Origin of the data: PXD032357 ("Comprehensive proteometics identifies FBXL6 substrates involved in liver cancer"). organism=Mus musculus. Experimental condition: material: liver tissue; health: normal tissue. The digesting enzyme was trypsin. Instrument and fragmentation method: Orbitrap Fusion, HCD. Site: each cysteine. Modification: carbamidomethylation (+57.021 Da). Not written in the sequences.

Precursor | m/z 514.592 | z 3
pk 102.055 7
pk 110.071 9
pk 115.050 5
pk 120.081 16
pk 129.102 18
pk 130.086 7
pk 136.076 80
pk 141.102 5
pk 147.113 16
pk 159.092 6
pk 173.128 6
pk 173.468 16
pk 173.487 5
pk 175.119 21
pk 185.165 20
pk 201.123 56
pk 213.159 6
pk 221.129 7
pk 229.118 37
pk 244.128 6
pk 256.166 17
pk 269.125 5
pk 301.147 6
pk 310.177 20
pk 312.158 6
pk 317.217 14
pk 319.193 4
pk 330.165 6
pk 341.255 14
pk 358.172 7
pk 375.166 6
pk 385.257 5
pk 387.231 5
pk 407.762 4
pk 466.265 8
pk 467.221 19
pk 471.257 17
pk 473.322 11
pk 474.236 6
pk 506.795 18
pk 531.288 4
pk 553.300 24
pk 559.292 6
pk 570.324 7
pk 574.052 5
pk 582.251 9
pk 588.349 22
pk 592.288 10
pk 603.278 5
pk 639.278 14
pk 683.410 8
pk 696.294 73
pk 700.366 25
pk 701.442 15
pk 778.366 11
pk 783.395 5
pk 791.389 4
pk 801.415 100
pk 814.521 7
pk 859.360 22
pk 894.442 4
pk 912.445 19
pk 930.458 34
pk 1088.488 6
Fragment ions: {"immonium E": 102.055, "immonium Y": 136.076, "y1": 175.119, "a2": 185.165, "b2": 213.159, "y3": 467.221, "int(K[GG]DI)": 471.257, "b4-NH3": 553.300, "b4": 570.324, "y4": 582.251, "y5": 639.278, "b5": 683.410, "y6": 696.294, "y7": 859.360}
Likeliest peptide: LVK[GG]DIYGGDYER (prob. 0.99)
Calculated mass: 1540.7522 Da
Intensity explained: 33%
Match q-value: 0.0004
Protein: Pantothenate kinase 1 (Pank1, Q8K4K6)
Protein positions: 424-435
Organism: Mus musculus
Neutral mass: 1540.754 Da
Order taken from the database: L1-V2, K3-D4, Y10-E11